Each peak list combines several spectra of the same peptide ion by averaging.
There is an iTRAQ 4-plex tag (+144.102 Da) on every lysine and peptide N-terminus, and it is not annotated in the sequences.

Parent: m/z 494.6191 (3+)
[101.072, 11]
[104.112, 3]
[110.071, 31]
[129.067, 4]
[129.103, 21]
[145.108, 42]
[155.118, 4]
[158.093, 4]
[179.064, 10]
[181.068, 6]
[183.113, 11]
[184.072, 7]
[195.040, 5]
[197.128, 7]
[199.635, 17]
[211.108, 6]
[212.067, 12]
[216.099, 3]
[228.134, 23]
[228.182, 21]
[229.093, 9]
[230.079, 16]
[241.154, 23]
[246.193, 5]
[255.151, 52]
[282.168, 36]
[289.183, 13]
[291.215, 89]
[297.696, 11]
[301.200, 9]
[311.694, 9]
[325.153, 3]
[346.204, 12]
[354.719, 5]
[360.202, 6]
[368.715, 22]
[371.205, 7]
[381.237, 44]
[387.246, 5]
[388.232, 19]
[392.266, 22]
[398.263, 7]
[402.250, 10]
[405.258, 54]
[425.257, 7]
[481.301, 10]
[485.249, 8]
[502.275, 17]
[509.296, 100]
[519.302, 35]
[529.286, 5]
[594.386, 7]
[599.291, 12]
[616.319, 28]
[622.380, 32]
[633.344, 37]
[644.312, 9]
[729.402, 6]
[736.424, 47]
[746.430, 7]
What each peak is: b_3 509.296 | y_1 291.215 | y_2 405.258 | b_3++ 255.151 | b_5 736.424 | b_2 381.237 | cleaved tag 145.108 | y_4 633.344 | b_1 282.168 | y_3 519.302 | b_4 622.380 | imm. H 110.071 | y_4-NH3 616.319 | int(VQ) 228.134 | b_5++ 368.715 | y_2-NH3 388.232 | y_3-NH3 502.275 | imm. Q 101.072 | a_3 481.301 | int(NN) 229.093 | b_4++ 311.694 | b_6++ 425.257 | y_5 746.430 | a_4 594.386 | b_5-NH3++ 360.202 | y_5-NH3 729.402 | y_2-H2O 387.246
Candidate: HVQININNNK
Confidence: 99%
Molecular formula: C58[13C]6H108N20[15N]2O18
Theoretical neutral mass: 1480.8354 Da
Residues the ladder does not order: none

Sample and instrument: organism=Plasmodium falciparum. Fragmentation: HCD.